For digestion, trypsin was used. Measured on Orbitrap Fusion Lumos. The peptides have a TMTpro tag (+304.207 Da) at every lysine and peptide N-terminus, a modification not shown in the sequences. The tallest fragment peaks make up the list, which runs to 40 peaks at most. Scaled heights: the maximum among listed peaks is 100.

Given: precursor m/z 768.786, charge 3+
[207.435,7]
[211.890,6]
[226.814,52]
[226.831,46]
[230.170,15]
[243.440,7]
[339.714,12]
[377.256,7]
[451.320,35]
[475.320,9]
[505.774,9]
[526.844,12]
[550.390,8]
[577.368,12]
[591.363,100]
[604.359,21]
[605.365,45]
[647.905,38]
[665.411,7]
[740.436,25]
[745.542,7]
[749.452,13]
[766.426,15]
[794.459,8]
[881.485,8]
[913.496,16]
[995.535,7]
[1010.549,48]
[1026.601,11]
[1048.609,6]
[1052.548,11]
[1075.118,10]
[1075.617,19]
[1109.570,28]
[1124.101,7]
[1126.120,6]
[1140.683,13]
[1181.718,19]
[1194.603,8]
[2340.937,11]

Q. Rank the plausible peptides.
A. KLAMEIPFGEEK, 0.99

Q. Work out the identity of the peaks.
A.
451.320 y1
505.774 y6(2+)
526.844 b4(2+)
591.363 b5(2+)
647.905 b6(2+)
766.426 y4
913.496 y5
1010.549 y6
1181.718 b5